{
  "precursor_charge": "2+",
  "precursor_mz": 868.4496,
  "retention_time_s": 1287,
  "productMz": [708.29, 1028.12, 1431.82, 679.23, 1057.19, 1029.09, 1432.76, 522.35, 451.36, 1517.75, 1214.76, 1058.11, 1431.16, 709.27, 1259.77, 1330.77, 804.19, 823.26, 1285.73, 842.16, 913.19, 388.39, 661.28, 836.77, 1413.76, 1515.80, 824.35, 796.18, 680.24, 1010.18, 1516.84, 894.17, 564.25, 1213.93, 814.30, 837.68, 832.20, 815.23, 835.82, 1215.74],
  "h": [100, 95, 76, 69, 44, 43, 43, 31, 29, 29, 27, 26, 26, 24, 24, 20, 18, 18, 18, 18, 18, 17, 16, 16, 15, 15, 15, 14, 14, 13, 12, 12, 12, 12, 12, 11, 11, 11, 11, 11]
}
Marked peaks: 451.36 = y1+ +K[+304.2054] | 522.35 = y2+ +A | 708.29 = y4+ +GE | 823.26 = y5+ +D | 894.17 = y6+ +A | 1057.19 = y7+ +Y | 1330.77 = y10+ +ASD | 564.25 = b3+ +[+304.2054]-TAS | 679.23 = b4+ +D | 842.16 = b5+ +Y | 913.19 = b6+ +A | 1028.12 = b7+ +D | 661.28 = b4-H2O+ | 814.30 = a5+ | 680.24 = b4+ isotope | 709.27 = y4+ isotope | 1029.09 = b7+ isotope | 1058.11 = y7+ isotope
Peptide matches:
1. [+304.2054]-TASDYADGEAK[+304.2054] [99%]
PTMs: an iTRAQ 8-plex tag on the N-terminus and an iTRAQ 8-plex tag on K11; Elemental formula: C60[13C]14H118N18[15N]2O27; Calculated monoisotopic mass: 1734.8886 Da; Intensity explained: 58%; Cleavages seen: 8 of 10; Precursor neutral mass: 1734.885 Da; Peptide ends: one end was not made by the enzyme

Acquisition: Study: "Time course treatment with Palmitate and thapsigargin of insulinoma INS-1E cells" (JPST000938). Taxonomy: Rattus rattus. Experimental condition: material: INS-1E insulinoma cells; strain: INS-1E. The proteins had been digested by trypsin. Instrument used: LTQ Orbitrap Velos. Fragmentation used: CID. Fragment masses are of low resolution, good to about 0.5 m/z.